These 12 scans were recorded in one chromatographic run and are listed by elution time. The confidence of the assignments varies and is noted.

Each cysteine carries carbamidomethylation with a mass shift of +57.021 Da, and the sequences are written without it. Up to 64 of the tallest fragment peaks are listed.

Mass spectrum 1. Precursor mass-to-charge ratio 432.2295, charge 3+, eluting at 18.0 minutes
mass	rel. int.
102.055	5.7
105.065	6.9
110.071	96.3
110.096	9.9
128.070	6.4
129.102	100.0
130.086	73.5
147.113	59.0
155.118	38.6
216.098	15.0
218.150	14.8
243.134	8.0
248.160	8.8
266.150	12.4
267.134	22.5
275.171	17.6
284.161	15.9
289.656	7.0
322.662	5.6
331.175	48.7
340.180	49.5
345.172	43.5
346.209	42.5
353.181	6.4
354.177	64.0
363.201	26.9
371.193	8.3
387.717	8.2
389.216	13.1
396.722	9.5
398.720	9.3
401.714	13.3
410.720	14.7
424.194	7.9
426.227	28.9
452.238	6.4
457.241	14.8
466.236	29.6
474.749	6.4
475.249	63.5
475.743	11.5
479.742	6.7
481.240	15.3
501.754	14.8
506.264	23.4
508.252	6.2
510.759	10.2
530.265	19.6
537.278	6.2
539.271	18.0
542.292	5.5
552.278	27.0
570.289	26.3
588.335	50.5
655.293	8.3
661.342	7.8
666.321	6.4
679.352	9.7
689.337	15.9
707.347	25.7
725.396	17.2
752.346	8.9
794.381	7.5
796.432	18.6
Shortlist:
  [Delta:H(2)C(2)]-EKSQAHIEAGAK | 0.90
Modifications: an acetaldehyde adduct on the N-terminus
Bond coverage: 10 of 11
Peak annotations:
- E immonium, 102.06
- H immonium, 110.07
- a1, 128.07
- y1-H2O, 129.10
- y1-NH3, 130.09
- y1, 147.11
- internal SQ, 216.10
- y2, 218.15
- internal IE, 243.13
- b2-H2O, 266.15
- b2-NH3, 267.13
- y3, 275.17
- b2, 284.16
- b6-H2O++, 345.17
- y4, 346.21
- b3-H2O, 353.18
- b6++, 354.18
- y7++, 363.20
- b3, 371.19
- y8++, 398.72
- b7-H2O++, 401.71
- b7++, 410.72
- internal SQAH, 424.19
- precursor-H2O+++, 426.23
- y5-H2O, 457.24
- b8-H2O++, 466.24
- y5, 475.25
- b4-H2O, 481.24
- b9-H2O++, 501.75
- y10++, 506.26
- b9++, 510.76
- b10-H2O++, 530.27
- b10++, 539.27
- a5, 542.29
- b5-H2O, 552.28
- b5, 570.29
- y6, 588.34
- a6, 679.35
- b6-H2O, 689.34
- b6, 707.35
- y7, 725.40
- y8, 796.43

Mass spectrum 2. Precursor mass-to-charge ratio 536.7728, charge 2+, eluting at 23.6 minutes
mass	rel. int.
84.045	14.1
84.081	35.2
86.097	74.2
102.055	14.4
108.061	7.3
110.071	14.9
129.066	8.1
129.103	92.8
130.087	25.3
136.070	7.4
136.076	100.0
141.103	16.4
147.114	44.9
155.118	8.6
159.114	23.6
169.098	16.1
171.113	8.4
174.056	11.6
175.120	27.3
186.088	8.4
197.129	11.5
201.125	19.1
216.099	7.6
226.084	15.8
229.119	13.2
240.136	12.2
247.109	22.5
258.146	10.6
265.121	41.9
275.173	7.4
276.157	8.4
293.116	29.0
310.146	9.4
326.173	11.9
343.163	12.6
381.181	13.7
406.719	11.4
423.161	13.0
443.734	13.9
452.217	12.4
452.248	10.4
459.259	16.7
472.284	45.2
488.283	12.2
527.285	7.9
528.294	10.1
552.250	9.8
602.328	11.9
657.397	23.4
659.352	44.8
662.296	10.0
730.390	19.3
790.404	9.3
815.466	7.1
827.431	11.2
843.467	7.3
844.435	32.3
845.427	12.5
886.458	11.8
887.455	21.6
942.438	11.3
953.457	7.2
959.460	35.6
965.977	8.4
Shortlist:
  IDNAGNGE[Methyl]IR | 0.85
  something unlisted | 0.15
Modifications: methylation on E8
Bond coverage: 7 of 9
Peak annotations:
- L/I immonium, 86.10
- y1, 175.12
- a2, 201.13
- b2, 229.12
- b3, 343.16
- y4, 488.28
- y5, 602.33
- y6, 659.35
- y7, 730.39
- y8, 844.44
- y9-NH3, 942.44
- y9, 959.46

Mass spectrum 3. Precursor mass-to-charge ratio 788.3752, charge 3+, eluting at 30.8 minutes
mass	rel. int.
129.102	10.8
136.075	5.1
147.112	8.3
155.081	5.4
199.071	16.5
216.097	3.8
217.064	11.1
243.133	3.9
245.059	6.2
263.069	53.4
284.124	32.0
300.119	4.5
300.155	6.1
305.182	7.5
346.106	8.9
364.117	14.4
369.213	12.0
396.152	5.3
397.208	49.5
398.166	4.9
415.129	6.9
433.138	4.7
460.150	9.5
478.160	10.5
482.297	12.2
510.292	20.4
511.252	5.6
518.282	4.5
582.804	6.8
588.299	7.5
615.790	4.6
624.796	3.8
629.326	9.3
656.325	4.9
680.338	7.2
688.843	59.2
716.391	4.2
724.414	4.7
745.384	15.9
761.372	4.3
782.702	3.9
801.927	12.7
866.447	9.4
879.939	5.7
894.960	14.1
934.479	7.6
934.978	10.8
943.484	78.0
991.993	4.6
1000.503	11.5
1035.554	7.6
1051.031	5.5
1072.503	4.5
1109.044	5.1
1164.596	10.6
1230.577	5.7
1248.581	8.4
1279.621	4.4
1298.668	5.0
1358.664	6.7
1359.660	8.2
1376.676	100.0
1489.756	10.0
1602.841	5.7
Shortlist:
  M[Oxidation]DTNPGELIPEEYRKP[Oxidation]GEGAK | 0.65
  something unlisted | 0.35
Peak annotations:
- y1-H2O, 129.10
- Y immonium, 136.08
- y1, 147.11
- internal PG, 155.08
- b2-CH4SO, 199.07
- internal TN, 216.10
- internal EL, 243.13
- b2-H2O, 245.06
- b2, 263.07
- internal PGE, 284.12
- b3-CH4SO, 300.12
- internal GEL, 300.16
- b3-H2O, 346.11
- b3, 364.12
- internal PGEL, 397.21
- internal NPGE, 398.17
- b4-H2O, 460.15
- b4, 478.16
- internal PGELI, 510.29
- y12++, 688.84
- y13++, 745.38
- precursor-NH3+++, 782.70
- y14++, 801.93
- y15++, 866.45
- y16++, 894.96
- y17-H2O++, 934.48
- y17-NH3++, 934.98
- y17++, 943.48
- y18-NH3++, 991.99
- y18++, 1000.50
- y19++, 1051.03
- y11, 1279.62
- y12-H2O, 1358.66
- y12-NH3, 1359.66
- y12, 1376.68
- y13, 1489.76
- y14, 1602.84

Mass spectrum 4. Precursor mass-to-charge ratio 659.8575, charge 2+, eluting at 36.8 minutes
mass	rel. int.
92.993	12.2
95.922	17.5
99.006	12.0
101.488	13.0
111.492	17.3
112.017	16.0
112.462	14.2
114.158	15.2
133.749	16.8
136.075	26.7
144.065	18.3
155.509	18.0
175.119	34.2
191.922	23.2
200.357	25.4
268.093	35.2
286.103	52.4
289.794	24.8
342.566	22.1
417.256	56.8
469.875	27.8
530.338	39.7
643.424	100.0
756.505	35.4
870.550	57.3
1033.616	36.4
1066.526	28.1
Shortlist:
  M[Oxidation]TPTDLLNLKR via the M+1 peak | 0.60
  something unlisted | 0.40
Peak annotations:
- y1, 175.12
- y4, 530.34
- y5, 643.42
- y6, 756.51

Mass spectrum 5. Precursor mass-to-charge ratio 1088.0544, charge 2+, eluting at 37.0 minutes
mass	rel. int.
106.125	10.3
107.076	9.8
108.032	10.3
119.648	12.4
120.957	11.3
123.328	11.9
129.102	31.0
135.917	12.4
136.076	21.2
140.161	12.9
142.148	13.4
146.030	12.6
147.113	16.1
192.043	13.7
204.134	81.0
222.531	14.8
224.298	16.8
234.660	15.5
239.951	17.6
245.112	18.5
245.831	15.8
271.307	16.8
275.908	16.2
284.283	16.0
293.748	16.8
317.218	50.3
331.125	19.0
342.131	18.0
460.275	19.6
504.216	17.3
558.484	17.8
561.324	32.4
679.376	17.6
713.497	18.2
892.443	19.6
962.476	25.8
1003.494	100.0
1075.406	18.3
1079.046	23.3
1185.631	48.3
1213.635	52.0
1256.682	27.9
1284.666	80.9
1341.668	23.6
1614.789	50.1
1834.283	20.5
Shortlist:
  LTAGGRGEFNPLATNDTE[Methyl]LGK | 0.40
  something unlisted | 0.60
Peak annotations:
- y1-H2O, 129.10
- y1, 147.11
- y2, 204.13
- internal TE[Methyl], 245.11
- y3, 317.22
- internal TND, 331.13
- y4, 460.28
- y5, 561.32
- y9, 962.48
- b10, 1003.49
- precursor-H2O++, 1079.05
- a12, 1185.63
- b12, 1213.64
- b13, 1284.67
- b16, 1614.79

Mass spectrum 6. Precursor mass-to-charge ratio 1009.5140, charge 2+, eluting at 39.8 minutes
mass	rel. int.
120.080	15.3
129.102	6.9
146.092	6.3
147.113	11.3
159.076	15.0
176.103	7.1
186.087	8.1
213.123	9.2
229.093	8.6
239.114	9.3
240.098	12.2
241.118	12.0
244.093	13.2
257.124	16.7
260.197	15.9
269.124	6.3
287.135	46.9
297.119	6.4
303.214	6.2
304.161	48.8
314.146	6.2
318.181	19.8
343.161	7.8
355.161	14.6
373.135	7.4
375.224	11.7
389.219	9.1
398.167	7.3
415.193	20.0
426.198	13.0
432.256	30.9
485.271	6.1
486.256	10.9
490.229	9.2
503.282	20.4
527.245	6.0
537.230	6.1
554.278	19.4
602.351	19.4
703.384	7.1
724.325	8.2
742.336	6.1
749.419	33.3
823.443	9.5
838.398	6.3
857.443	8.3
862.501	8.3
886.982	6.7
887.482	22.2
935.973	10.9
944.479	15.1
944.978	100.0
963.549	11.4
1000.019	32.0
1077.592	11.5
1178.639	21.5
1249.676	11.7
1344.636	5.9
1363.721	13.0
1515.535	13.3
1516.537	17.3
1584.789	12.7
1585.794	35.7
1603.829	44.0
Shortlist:
  TGQQPE[Methyl]NATNTIFVQDIK | 0.90
Modifications: methylation on E6
Bond coverage: 15 of 17
Taxon: Prevotella intermedia
Peak annotations:
- F immonium, 120.08
- y1-H2O, 129.10
- y1, 147.11
- b2, 159.08
- internal GQ, 186.09
- internal PE[Methyl]-CO, 213.12
- internal PE[Methyl], 241.12
- internal QD, 244.09
- internal QQ, 257.12
- y2, 260.20
- b3-H2O, 269.12
- b3, 287.14
- internal GQQ, 314.15
- internal VQD, 343.16
- internal PE[Methyl]N, 355.16
- y3, 375.22
- b4-NH3, 398.17
- b4, 415.19
- internal PE[Methyl]NA, 426.20
- y4-H2O, 485.27
- y4-NH3, 486.26
- internal FVQD, 490.23
- y4, 503.28
- internal PE[Methyl]NAT, 527.25
- y5, 602.35
- y6, 749.42
- y15-H2O++, 857.44
- y7, 862.50
- y8, 963.55
- y9, 1077.59
- y10, 1178.64
- y11, 1249.68
- y12, 1363.72
- y14, 1603.83

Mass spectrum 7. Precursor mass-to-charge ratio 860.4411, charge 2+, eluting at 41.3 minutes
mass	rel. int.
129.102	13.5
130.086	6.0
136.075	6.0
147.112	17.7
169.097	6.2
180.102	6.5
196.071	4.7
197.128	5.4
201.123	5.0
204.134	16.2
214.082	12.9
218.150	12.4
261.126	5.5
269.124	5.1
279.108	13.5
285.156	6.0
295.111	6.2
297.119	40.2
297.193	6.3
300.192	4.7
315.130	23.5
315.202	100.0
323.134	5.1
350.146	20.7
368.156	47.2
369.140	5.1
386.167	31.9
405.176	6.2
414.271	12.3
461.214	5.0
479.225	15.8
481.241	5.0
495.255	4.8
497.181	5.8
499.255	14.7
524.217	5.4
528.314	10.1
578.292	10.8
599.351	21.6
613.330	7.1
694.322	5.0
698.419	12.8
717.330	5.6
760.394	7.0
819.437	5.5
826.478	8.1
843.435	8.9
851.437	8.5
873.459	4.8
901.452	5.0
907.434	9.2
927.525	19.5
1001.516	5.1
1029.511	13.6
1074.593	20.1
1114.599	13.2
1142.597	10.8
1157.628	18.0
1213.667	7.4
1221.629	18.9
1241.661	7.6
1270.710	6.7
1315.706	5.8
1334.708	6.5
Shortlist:
  [Acetyl]-GNTAIM[Oxidation]FTQVANVPAK | 0.85
  something unlisted | 0.15
Modifications: acetylation on the N-terminus and oxidation on M6
Bond coverage: 14 of 15
Peak annotations:
- y1-H2O, 129.10
- y1-NH3, 130.09
- y1, 147.11
- internal PA, 169.10
- b2-H2O, 196.07
- internal VP, 197.13
- y2-NH3, 201.12
- b2, 214.08
- y2, 218.15
- internal IM[Oxidation], 261.13
- internal VAN, 285.16
- internal M[Oxidation]F, 295.11
- b3-H2O, 297.12
- y3-H2O, 297.19
- b3, 315.13
- y3, 315.20
- b4-H2O, 368.16
- b4-NH3, 369.14
- b4, 386.17
- y4, 414.27
- b5-H2O, 481.24
- b5, 499.26
- internal M[Oxidation]FTQ, 524.22
- y5, 528.31
- y6, 599.35
- y7, 698.42
- y8, 826.48
- precursor-H2O++, 851.44
- y9, 927.53
- y10, 1074.59
- y11-CH4SO, 1157.63
- y11, 1221.63
- y12-CH4SO, 1270.71
- y12, 1334.71

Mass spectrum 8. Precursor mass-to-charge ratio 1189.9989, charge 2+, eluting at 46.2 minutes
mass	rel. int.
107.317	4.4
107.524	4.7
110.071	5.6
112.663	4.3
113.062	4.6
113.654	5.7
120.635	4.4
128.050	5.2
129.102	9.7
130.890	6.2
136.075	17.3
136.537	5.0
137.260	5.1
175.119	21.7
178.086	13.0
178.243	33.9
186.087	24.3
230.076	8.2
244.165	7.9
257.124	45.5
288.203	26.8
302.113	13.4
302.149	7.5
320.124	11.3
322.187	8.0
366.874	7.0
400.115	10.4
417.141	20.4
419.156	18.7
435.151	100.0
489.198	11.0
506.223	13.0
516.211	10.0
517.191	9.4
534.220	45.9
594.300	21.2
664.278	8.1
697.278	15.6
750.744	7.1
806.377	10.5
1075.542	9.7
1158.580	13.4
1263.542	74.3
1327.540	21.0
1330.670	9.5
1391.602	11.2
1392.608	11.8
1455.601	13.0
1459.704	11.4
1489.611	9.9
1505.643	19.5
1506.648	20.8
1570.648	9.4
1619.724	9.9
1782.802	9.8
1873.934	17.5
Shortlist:
  [Acetyl]-YNDVYINGAPM[Oxidation]NDMESGQFR | 0.20
  [Acetyl]-YNDVYINGAPMNDM[Oxidation]ESGQFR | 0.15
  something unlisted | 0.65
These differ only in where the modification sits.
Peak annotations, taking the likeliest candidate:
- Y immonium, 136.08
- y1, 175.12
- a1, 178.09
- internal GQ, 186.09
- internal ND, 230.08
- b2-H2O, 302.11
- b2, 320.12
- y2, 322.19
- b3-H2O, 417.14
- b3, 435.15
- a4, 506.22
- b4-H2O, 516.21
- b4-NH3, 517.19
- b4, 534.22
- y5, 594.30
- y11++, 664.28
- b5, 697.28
- y11-CH4SO, 1263.54
- y11, 1327.54
- y13-CH4SO, 1391.60
- y13-CH4SO 13C, 1392.61
- y13, 1455.60
- y14-CH4SO, 1505.64
- y14-CH4SO 13C, 1506.65

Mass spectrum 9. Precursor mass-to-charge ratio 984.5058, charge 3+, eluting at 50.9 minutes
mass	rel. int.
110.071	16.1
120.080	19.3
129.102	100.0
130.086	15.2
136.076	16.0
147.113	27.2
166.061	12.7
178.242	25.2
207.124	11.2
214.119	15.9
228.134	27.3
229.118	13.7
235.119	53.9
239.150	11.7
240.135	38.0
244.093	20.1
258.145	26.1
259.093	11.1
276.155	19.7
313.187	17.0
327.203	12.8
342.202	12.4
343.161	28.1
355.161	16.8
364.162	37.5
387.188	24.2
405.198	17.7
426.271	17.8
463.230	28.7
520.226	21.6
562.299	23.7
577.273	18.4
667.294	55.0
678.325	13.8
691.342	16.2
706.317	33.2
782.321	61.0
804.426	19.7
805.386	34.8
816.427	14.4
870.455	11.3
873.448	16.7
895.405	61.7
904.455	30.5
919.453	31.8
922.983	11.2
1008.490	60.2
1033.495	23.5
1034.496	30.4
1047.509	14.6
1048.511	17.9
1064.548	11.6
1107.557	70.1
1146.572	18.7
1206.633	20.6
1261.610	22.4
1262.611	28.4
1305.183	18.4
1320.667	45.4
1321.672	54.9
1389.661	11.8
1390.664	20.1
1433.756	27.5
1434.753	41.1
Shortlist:
  INDPHEVVELDQ[Deamidated]KINVVILDFDEEK | 0.45
  INDPHEVVELDQKINVVILDFDEEK via the M+1 peak | 0.35
  INDPHEVVELDQKIN[Deamidated]VVILDFDEEK | 0.05
  something unlisted | 0.15
Peak annotations, taking the likeliest candidate:
- H immonium, 110.07
- F immonium, 120.08
- y1-H2O, 129.10
- y1-NH3, 130.09
- y1, 147.11
- internal PH-CO, 207.12
- internal NV, 214.12
- b2, 228.13
- internal EV, 229.12
- internal PH, 235.12
- y2-H2O, 258.15
- internal EE, 259.09
- y2, 276.16
- internal NVV, 313.19
- internal INV, 327.20
- internal VEL, 342.20
- b3, 343.16
- internal PHE, 364.16
- y3-H2O, 387.19
- y3, 405.20
- internal INVV, 426.27
- internal PHEV, 463.23
- y4, 520.23
- internal PHEVV, 562.30
- b5, 577.27
- y5, 667.29
- a6, 678.33
- internal PHEVVE, 691.34
- b6, 706.32
- y6, 782.32
- b7, 805.39
- y22+++, 870.46
- b15++, 873.45
- y7, 895.41
- b8, 904.46
- b16++, 922.98
- y8, 1008.49
- b9, 1033.50
- b9 13C, 1034.50
- y9, 1107.56
- b10, 1146.57
- y10, 1206.63
- b11, 1261.61
- b11 13C, 1262.61
- y22++, 1305.18
- y11, 1320.67
- y11 13C, 1321.67
- b12, 1390.66
- y12, 1433.76
- y12 13C, 1434.75

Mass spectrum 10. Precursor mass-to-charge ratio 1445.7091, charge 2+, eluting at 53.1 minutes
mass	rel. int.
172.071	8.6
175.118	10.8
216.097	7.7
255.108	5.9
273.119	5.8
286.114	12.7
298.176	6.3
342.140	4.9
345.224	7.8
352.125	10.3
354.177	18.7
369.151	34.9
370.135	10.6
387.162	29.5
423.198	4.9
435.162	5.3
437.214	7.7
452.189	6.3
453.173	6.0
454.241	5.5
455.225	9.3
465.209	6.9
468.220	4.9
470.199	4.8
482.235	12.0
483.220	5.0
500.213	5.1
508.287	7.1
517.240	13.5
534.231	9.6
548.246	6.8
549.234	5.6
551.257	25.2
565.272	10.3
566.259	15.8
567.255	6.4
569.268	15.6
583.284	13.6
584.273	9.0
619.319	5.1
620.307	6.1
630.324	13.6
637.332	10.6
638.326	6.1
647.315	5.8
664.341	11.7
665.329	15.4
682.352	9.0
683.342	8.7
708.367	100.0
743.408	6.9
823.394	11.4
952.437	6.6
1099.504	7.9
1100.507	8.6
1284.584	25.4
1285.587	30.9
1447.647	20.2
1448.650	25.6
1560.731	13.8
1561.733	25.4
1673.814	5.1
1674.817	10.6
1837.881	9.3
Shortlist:
  NGNTITVPAGQYILYGEFEDGE[Methyl]YGIR | 0.70
  something unlisted | 0.30
Peak annotations:
- b2, 172.07
- y1, 175.12
- internal NT, 216.10
- internal GNT-H2O, 255.11
- internal GNT, 273.12
- b3, 286.11
- internal TVP, 298.18
- y3, 345.22
- internal PAGQ, 354.18
- b4-H2O, 369.15
- b4-NH3, 370.14
- b4, 387.16
- b5-H2O, 482.24
- b5-NH3, 483.22
- y4, 508.29
- internal PAGQY, 517.24
- b6-H2O, 583.28
- internal PAGQYI, 630.32
- b7-H2O, 682.35
- b7-NH3, 683.34
- y6, 708.37
- y7, 823.39
- y8, 952.44
- y9, 1099.50
- y9 13C, 1100.51

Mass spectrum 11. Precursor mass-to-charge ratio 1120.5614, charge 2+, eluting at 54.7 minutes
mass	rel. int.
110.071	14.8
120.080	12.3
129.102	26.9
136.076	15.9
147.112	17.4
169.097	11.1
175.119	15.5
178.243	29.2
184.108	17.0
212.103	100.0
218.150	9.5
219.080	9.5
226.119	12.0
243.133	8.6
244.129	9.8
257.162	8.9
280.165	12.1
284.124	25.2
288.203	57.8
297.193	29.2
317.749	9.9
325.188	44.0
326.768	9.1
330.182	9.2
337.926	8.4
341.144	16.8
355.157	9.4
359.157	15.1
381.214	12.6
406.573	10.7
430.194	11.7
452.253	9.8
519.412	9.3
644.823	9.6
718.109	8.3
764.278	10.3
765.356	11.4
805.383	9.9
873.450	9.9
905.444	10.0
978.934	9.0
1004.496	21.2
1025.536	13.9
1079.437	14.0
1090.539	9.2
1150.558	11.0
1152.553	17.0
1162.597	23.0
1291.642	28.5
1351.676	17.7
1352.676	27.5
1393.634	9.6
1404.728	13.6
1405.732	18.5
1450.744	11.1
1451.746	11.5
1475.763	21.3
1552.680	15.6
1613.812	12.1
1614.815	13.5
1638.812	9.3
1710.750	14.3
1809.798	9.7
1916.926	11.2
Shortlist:
  [Delta:H(2)C(2)]-NAIYNYALEHNLTFFDIR | 0.90
Modifications: an acetaldehyde adduct on the N-terminus
Bond coverage: 10 of 17
Peak annotations:
- H immonium, 110.07
- F immonium, 120.08
- Y immonium, 136.08
- y1, 175.12
- a2, 184.11
- b2, 212.10
- internal LE, 243.13
- y2, 288.20
- a3, 297.19
- b3, 325.19
- b6, 765.36
- y8, 1025.54
- y9, 1162.60
- y10, 1291.64
- y11, 1404.73
- y11 13C, 1405.73
- y12, 1475.76
- y13, 1638.81

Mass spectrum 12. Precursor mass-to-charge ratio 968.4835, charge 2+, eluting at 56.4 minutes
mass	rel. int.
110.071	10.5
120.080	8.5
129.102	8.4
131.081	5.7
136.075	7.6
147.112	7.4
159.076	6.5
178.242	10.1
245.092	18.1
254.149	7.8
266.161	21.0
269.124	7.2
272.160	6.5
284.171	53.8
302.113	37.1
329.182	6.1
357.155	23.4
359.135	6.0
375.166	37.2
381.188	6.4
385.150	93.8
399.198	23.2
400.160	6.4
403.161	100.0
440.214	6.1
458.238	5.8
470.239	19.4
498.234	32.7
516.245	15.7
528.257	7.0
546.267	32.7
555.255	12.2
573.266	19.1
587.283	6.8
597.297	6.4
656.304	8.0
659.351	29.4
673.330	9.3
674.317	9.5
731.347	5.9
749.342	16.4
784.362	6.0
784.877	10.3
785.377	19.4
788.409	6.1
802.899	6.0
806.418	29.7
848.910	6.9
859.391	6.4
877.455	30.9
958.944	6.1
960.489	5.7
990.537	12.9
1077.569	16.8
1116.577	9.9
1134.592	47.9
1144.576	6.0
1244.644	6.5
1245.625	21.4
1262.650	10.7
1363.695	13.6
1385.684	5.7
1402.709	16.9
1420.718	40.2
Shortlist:
  FN[Ammonia-loss]GTLGTQGSLAFLFDHK | 0.75
  something unlisted | 0.25
Peak annotations:
- H immonium, 110.07
- F immonium, 120.08
- y1-H2O, 129.10
- internal GT-CO, 131.08
- y1, 147.11
- internal GT, 159.08
- b2, 245.09
- internal GTL-H2O, 254.15
- y2-H2O, 266.16
- internal GTL, 272.16
- y2, 284.17
- b3, 302.11
- internal GTLG, 329.18
- a4, 375.17
- y3-H2O, 381.19
- b4-H2O, 385.15
- y3, 399.20
- internal FDH, 400.16
- b4, 403.16
- b5-H2O, 498.23
- b5, 516.25
- y4-H2O, 528.26
- y4, 546.27
- b6-H2O, 555.26
- b6, 573.27
- b7-H2O, 656.30
- y5, 659.35
- b7, 674.32
- b8-H2O, 784.36
- y6-H2O, 788.41
- y6, 806.42
- b9, 859.39
- y7, 877.46
- y8, 990.54
- y9, 1077.57
- y10-H2O, 1116.58
- y10, 1134.59
- y11-H2O, 1244.64
- y11-NH3, 1245.63
- y11, 1262.65
- y12, 1363.70
- y13-H2O, 1402.71
- y13, 1420.72

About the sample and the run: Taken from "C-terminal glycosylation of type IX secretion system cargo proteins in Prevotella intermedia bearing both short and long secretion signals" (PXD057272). The sample under study is from Prevotella intermedia ATCC 25611 = DSM 20706. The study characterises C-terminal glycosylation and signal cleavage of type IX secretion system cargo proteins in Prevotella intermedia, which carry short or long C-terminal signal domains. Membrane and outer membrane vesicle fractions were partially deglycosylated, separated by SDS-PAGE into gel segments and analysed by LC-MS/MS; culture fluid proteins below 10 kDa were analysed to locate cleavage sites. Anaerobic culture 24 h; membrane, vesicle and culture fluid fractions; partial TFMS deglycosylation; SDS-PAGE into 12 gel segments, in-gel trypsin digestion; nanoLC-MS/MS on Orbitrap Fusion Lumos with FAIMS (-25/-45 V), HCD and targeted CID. The sample: strain: ATCC 25611; medium: brain-heart infusion and tryptic soy broth with hemin, vitamin K and cysteine; time: 24 h growth. Peptides were produced with trypsin as the protease. Note that the instrument was Orbitrap Fusion Lumos.